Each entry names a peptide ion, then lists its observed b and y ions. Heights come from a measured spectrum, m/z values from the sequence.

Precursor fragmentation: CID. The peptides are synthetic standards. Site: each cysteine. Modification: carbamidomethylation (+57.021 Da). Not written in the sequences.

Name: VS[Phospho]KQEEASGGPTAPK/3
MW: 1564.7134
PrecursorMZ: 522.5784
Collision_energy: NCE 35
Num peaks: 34
198.088 1 b3^2+
244.166 22 y2
257.155 12 y5^2+
262.117 1 b4^2+
267.074 1 b2
285.666 4 y6^2+
314.177 6 y7^2+
315.203 9 y3
326.639 3 b5^2+
357.693 27 y8^2+
391.160 16 b6^2+
393.211 17 y9^2+
395.169 3 b3
416.250 5 y4
426.679 47 b7^2+
457.733 5 y10^2+
470.195 30 b8^2+
498.705 17 b9^2+
513.303 71 y5
570.325 45 y6
575.742 2 b11^2+
586.283 4 y12^2+
626.266 7 b12^2+
627.346 100 y7
650.331 9 y13^2+
652.270 7 b5
661.785 8 b13^2+
710.311 3 b14^2+
714.378 78 y8
733.830 8 y14^2+
781.313 5 b6
785.415 21 y9
852.350 4 b7
914.458 1 y10

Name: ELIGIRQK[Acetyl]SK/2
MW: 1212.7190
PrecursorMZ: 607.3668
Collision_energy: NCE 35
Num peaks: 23
234.145 10 y2
243.134 22 b2
341.716 2 b6^2+
344.709 1 y5^2+
356.218 1 b3
401.251 5 y6^2+
404.250 9 y3
413.239 12 b4
429.761 47 y7^2+
486.303 100 y8^2+
490.798 5 b8^2+
526.324 5 b5
532.309 14 y4
534.314 5 b9^2+
542.846 67 y9^2+
682.425 10 b6
688.410 39 y5
801.494 13 y6
810.483 9 b7
858.516 92 y7
971.600 29 y8
980.589 46 b8
1067.621 43 b9

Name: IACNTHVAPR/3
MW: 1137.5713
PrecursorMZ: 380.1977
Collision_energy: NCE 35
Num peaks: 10
185.128 8 b2
272.172 1 y2
340.696 1 y6^2+
343.209 3 y3
345.159 1 b3
349.158 2 b6^2+
397.717 4 y7^2+
442.277 2 y4
477.732 100 y8^2+
513.251 47 y9^2+

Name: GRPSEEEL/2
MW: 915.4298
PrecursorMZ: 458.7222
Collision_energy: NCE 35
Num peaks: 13
132.102 7 y1
214.130 30 b2
261.145 10 y2
311.183 1 b3
328.654 5 b6^2+
390.187 7 y3
393.175 100 b7^2+
398.215 3 b4
430.211 12 y7^2+
527.257 14 b5
656.300 35 b6
703.314 50 y6
785.342 90 b7

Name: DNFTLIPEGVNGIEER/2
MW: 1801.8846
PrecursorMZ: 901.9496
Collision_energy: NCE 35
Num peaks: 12
433.204 2 y3
478.193 1 b4
546.288 1 y4
591.277 9 b5
603.310 2 y5
704.361 23 b6
717.353 3 y6
873.442 4 y8
1086.547 2 b10
1099.538 100 y10
1212.622 12 y11
1325.706 2 y12

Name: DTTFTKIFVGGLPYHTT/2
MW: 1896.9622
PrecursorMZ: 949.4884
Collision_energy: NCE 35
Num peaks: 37
318.130 2 b3
358.172 12 y3
465.198 3 b4
472.745 3 y9^2+
477.750 2 b8^2+
521.235 4 y4
527.284 1 b9^2+
546.280 3 y10^2+
566.246 14 b5
584.306 1 b11^2+
618.288 100 y5
640.848 2 b12^2+
666.869 3 y12^2+
689.374 4 b13^2+
694.341 6 b6
717.393 33 y13^2+
731.372 13 y6
770.906 7 b14^2+
788.394 18 y7
790.927 17 y14^2+
807.425 46 b7
839.435 61 b15^2+
841.451 17 y15^2+
845.415 96 y8
889.959 96 b16^2+
891.975 54 y16^2+
954.493 5 b8
1053.562 48 b9
1091.552 56 y10
1110.583 11 b10
1167.604 12 b11
1204.636 35 y11
1280.688 79 b12
1332.731 13 y12
1377.741 3 b13
1433.779 11 y13
1540.805 16 b14

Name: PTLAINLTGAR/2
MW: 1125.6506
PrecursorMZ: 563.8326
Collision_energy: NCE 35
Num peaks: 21
175.119 3 y1
199.108 16 b2
246.156 3 y2
303.178 26 y3
312.192 17 b3
383.229 46 b4
404.225 43 y4
408.240 1 y8^2+
464.782 4 y9^2+
496.313 34 b5
515.306 5 y10^2+
517.309 23 y5
610.356 9 b6
631.352 100 y6
723.440 16 b7
744.436 97 y7
815.473 85 y8
824.488 11 b8
928.557 86 y9
952.546 3 b10
1029.605 17 y10

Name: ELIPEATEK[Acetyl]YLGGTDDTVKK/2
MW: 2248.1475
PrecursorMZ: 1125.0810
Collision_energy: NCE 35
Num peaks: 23
475.324 3 y4
590.351 3 y5
705.378 1 y6
798.909 2 y14^2+
806.425 2 y7
834.428 6 y15^2+
863.447 5 y8
883.441 2 b8
920.468 16 y9
938.447 10 b17^2+
947.476 100 y17^2+
1004.018 9 y18^2+
1033.552 8 y10
1053.546 2 b9
1060.560 1 y19^2+
1196.616 9 y11
1216.610 2 b10
1329.694 3 b11
1366.721 6 y12
1495.764 3 y13
1596.812 4 y14
1667.849 2 y15
1893.944 6 y17

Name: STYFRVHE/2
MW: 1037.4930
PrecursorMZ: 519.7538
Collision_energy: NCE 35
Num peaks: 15
189.087 9 b2
285.119 17 y2
344.182 1 y5^2+
352.150 9 b3
384.188 6 y3
425.714 90 y6^2+
446.227 100 b7^2+
476.238 24 y7^2+
499.219 3 b4
540.289 19 y4
655.320 12 b5
687.357 46 y5
754.388 33 b6
850.421 47 y6
891.447 12 b7

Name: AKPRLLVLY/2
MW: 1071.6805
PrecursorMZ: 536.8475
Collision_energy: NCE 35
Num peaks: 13
182.081 5 y1
200.139 8 b2
295.165 16 y2
389.769 5 b7^2+
394.234 3 y3
437.281 6 y7^2+
446.311 100 b8^2+
501.329 1 y8^2+
566.377 2 b5
679.461 12 b6
778.530 28 b7
873.556 63 y7
891.614 11 b8

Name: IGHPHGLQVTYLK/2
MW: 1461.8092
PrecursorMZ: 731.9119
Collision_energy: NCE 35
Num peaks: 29
260.197 4 y2
308.172 31 b3
376.221 1 y6^2+
405.224 3 b4
420.727 1 b8^2+
423.260 6 y3
470.262 3 b9^2+
520.785 11 b10^2+
524.308 11 y4
529.803 4 y9^2+
542.283 10 b5
578.330 14 y10^2+
599.305 6 b6
602.317 22 b11^2+
623.376 10 y5
646.859 24 y11^2+
658.859 13 b12^2+
675.370 17 y12^2+
712.389 8 b7
751.435 6 y6
840.448 4 b8
864.519 3 y7
921.540 22 y8
939.516 10 b9
1040.564 6 b10
1058.599 21 y9
1155.652 100 y10
1203.627 10 b11
1316.711 14 b12